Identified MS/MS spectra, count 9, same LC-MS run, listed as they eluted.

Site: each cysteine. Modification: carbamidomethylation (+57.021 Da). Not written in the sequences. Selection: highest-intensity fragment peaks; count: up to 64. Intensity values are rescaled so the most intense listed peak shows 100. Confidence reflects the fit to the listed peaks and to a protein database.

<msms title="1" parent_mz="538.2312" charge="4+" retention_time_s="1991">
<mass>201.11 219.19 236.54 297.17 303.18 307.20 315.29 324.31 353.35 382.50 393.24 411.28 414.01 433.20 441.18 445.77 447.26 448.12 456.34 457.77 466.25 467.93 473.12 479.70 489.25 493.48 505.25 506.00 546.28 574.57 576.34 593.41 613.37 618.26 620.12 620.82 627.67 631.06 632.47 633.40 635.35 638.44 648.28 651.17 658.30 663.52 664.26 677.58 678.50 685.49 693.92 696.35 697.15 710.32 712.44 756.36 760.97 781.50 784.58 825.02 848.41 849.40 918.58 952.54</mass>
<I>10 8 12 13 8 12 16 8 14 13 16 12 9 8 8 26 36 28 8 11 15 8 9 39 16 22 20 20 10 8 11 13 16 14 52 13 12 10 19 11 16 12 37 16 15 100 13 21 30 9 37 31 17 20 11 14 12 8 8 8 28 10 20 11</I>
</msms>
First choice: CCPDYESFCAEVKDNKK
Confidence: very likely
From protein: Isoform C of Proteoglycan 4 (PRG4, Q92954-3)
Fragment assignments: 303.18 -> b2-H2O, 466.25 -> y8++, 546.28 -> y9++, 620.12 -> y10++, 632.47 -> y5, 663.52 -> y11++, 696.35 -> b5, 697.15 -> b5 M+1, 710.32 -> b11++, 825.02 -> b6

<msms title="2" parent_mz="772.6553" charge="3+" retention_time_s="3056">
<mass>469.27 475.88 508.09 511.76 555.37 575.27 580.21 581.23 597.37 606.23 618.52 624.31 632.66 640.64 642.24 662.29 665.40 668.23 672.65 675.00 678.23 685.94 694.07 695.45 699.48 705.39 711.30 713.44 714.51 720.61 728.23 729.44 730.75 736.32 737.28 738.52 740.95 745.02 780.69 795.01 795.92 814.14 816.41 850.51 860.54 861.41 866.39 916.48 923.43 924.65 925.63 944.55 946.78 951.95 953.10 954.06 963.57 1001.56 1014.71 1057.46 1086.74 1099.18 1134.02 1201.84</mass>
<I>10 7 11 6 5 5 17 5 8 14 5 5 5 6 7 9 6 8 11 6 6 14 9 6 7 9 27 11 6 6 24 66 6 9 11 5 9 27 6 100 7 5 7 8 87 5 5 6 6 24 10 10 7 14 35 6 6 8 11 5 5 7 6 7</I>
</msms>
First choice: [Gln->pyro-Glu]-QGENGQMMSCTCLGNGKGEFK
Confidence: very likely
From protein: Fibronectin (FN1, P02751)
Fragment assignments: 469.27 -> b5, 555.37 -> y10++, 580.21 -> b6-NH3, 581.23 -> b6-NH3 M+1, 606.23 -> y11++, 665.40 -> y6, 685.94 -> y12++, 728.23 -> b7, 729.44 -> y13++, 740.95 -> b13++, 795.01 -> y14++, 860.54 -> y15++, 924.65 -> y16++, 953.10 -> y17++

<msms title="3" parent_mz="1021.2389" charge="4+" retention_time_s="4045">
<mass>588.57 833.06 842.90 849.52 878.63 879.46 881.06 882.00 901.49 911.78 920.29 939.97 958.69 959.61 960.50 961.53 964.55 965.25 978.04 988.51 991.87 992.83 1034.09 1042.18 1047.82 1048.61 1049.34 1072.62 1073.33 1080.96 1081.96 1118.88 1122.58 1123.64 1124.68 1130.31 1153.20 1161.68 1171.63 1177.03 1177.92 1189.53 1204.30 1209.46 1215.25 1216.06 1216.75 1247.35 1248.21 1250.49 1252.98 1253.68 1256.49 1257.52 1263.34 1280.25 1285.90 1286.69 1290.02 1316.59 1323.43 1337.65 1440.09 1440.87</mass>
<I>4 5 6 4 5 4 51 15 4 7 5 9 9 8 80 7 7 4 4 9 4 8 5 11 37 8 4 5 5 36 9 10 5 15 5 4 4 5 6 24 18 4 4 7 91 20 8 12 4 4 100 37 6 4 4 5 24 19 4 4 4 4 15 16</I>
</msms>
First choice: NLVINCEVFDPQEHENINGVPPHLGHPFHWGGHER
Confidence: very likely
From protein: Histidine-rich glycoprotein (HRG, P04196)
Fragment assignments: 881.06 -> y15++, 960.50 -> y25+++, 1047.82 -> y27+++, 1080.96 -> y28+++, 1122.58 -> y9, 1123.64 -> y29+++, 1161.68 -> b20++, 1177.03 -> y30+++ or b30+++, 1215.25 -> y31+++, 1252.98 -> y32+++, 1253.68 -> y22-H2O++, 1285.90 -> y33+++, 1316.59 -> y11, 1440.09 -> y25++

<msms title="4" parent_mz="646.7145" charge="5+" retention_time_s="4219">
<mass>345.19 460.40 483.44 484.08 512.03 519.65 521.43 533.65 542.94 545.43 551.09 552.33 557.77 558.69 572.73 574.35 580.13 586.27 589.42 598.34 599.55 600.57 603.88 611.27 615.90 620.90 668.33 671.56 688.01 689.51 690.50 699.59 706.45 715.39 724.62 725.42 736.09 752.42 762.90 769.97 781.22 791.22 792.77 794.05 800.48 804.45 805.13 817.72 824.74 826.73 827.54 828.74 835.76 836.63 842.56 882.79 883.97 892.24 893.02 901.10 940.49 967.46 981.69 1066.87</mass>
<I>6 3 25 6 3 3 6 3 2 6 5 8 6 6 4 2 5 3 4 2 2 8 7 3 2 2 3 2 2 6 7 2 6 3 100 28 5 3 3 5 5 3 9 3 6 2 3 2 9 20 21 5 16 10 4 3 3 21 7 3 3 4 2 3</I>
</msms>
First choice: WSHPPSCIKTDCLSLPSFENAIPMGEKK
Confidence: very likely
From protein: Complement factor H (CFH, P08603)
Fragment assignments: 483.44 -> b8++, 689.51 -> y6, 724.62 -> y13++, 824.74 -> y15++, 826.73 -> b14-H2O++ or b14-NH3++, 835.76 -> b14++, 892.24 -> b15++

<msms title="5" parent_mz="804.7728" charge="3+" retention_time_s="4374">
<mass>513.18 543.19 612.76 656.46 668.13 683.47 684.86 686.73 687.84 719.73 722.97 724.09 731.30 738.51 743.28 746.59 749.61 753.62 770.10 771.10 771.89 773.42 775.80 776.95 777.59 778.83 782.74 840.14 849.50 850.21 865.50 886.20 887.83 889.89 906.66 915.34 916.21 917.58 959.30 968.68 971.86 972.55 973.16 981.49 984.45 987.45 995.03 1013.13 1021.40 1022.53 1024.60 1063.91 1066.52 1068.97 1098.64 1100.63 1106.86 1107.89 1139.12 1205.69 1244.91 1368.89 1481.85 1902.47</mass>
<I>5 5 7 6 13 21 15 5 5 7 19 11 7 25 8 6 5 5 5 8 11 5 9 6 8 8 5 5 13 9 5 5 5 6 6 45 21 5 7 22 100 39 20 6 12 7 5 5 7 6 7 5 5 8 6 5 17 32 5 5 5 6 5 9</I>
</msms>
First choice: SLGNVIMVCRKGEWVALNPLR
Confidence: near certain
From protein: Complement factor H (CFH, P08603)
Fragment assignments: 683.47 -> y6, 722.97 -> b13++, 738.51 -> y19+++, 775.80 -> y20+++, 849.50 -> y14++, 865.50 -> b15++, 915.34 -> y15++, 968.68 -> y8, 971.86 -> y16++, 1021.40 -> y17++, 1106.86 -> y19++

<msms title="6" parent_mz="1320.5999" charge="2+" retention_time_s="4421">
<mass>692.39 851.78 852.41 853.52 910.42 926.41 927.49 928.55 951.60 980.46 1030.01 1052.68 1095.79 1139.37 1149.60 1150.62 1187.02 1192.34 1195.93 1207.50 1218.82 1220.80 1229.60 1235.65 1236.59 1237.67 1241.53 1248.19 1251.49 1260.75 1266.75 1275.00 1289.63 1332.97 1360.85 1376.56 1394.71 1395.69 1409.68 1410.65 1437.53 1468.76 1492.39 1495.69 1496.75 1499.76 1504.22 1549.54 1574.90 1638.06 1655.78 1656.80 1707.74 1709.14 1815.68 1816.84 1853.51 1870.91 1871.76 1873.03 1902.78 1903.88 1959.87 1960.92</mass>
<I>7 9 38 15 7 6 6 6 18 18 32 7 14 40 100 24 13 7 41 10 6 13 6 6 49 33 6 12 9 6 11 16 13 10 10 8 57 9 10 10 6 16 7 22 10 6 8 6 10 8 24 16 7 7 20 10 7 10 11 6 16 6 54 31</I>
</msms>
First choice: SYLSMVGSCCTSASPTVCFLKER
Confidence: near certain
From protein: Vitamin D-binding protein (GC, P02774)
Fragment assignments: 692.39 -> y5, 852.41 -> y6, 853.52 -> y6 M+1, 951.60 -> y7, 980.46 -> y17++, 1030.01 -> y18++, 1052.68 -> y8, 1095.79 -> y19++, 1139.37 -> y20++, 1149.60 -> y9, 1150.62 -> y9 M+1, 1195.93 -> y21++, 1236.59 -> y10, 1237.67 -> y10 M+1, 1289.63 -> y11-H2O, 1394.71 -> y12, 1395.69 -> y12 M+1, 1495.69 -> y13, 1496.75 -> y13 M+1, 1655.78 -> y14, 1656.80 -> y14 M+1, 1815.68 -> y15, 1816.84 -> y15 M+1, 1902.78 -> y16, 1903.88 -> y16 M+1, 1959.87 -> y17, 1960.92 -> y17 M+1

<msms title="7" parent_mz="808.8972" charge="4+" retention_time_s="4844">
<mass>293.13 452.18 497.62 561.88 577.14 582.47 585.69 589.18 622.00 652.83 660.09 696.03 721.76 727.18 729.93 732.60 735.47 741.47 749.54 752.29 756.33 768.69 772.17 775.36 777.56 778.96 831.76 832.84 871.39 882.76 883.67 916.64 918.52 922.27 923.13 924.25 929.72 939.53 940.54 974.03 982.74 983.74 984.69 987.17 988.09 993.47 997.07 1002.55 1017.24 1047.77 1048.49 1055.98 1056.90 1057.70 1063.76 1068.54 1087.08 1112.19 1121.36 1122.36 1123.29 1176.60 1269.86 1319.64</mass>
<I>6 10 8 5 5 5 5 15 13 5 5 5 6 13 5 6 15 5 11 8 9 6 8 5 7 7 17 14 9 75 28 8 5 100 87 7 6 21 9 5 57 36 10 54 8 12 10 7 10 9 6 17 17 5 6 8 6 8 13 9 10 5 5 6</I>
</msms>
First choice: ADVQAHGEGQEFSITCLVDEEEMKKLLR
Confidence: very likely
From protein: Inter-alpha-trypsin inhibitor heavy chain H1 (ITIH1, P19827)
Fragment assignments: 561.88 -> b11++, 735.47 -> b14++, 871.39 -> y22+++, 882.76 -> y14++, 922.27 -> b17++, 982.74 -> y16++, 993.47 -> b10, 1055.98 -> y17++

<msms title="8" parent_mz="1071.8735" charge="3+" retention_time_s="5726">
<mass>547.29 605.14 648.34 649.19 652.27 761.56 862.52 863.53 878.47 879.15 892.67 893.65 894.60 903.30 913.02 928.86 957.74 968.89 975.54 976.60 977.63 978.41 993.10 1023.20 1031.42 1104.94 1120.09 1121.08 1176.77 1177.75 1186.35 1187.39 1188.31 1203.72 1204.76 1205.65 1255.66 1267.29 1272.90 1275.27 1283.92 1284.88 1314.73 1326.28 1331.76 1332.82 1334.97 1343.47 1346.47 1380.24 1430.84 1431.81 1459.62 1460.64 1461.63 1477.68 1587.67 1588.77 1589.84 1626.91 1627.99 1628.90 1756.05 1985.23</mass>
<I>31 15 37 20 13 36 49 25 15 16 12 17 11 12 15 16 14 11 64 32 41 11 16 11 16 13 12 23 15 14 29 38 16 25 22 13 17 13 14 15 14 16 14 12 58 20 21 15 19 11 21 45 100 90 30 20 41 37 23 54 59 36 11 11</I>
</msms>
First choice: [Gln->pyro-Glu]-QGDVECQRTECIKPVVQEVLTITPFQR
Confidence: very likely
From protein: Complement component C6 (C6, P13671)
Fragment assignments: 547.29 -> y4, 648.34 -> y5, 649.19 -> y5 M+1, 761.56 -> y6, 862.52 -> y7, 863.53 -> y7 M+1, 878.47 -> y15++, 892.67 -> b15++, 975.54 -> y8, 976.60 -> y8 M+1, 977.63 -> y24+++, 1120.09 -> b19++, 1121.08 -> y19-NH3++ or y19-H2O++, 1176.77 -> b20++, 1186.35 -> b10, 1203.72 -> y10, 1204.76 -> y10 M+1, 1283.92 -> b22++, 1314.73 -> y11-NH3, 1331.76 -> y11, 1332.82 -> y11 M+1, 1346.47 -> b11, 1430.84 -> y12, 1459.62 -> b12, 1460.64 -> b12 M+1, 1587.67 -> b13, 1588.77 -> b13 M+1, 1626.91 -> y14, 1627.99 -> y14 M+1

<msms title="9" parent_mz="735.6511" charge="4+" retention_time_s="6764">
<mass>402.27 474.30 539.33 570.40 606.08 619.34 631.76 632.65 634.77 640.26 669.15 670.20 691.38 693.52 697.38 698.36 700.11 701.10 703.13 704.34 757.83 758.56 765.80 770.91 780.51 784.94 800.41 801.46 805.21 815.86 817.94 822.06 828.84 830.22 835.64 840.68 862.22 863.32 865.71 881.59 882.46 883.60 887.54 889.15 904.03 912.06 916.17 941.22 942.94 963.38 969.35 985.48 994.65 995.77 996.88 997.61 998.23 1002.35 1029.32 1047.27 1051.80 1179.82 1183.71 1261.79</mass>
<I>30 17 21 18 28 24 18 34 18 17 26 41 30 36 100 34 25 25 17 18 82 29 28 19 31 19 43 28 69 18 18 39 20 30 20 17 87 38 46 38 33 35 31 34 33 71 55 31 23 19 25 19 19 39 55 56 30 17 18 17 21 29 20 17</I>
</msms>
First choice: M[Oxidation]VETTAYALLTSLNLKDINYVNPVIK
Confidence: very likely
From protein: Complement C5 (C5, P01031)
Fragment assignments: 570.40 -> y5, 765.80 -> y13++, 822.06 -> y14++ or y22+++, 865.71 -> y15++, 883.60 -> b16++, 916.17 -> y16++, 941.22 -> b17++, 997.61 -> b18++, 1029.32 -> y18++

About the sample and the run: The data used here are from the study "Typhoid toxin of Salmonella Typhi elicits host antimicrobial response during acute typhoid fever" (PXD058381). The material is from Homo sapiens. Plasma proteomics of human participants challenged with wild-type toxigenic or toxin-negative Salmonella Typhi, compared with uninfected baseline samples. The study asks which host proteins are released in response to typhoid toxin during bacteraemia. Plasma immunodepleted of 14 abundant proteins (MARS-14), acetone precipitated, S-Trap trypsin digestion; nanoLC (125 min gradient, C18) on Orbitrap Elite, label-free quantification with MaxQuant. Conditions of this sample: material: blood plasma, immunodepleted of 14 abundant proteins. Proteins were subjected to digestion with trypsin. These are CID spectra acquired on LTQ Orbitrap Elite. Expect fragment mass errors of up to 0.5 m/z.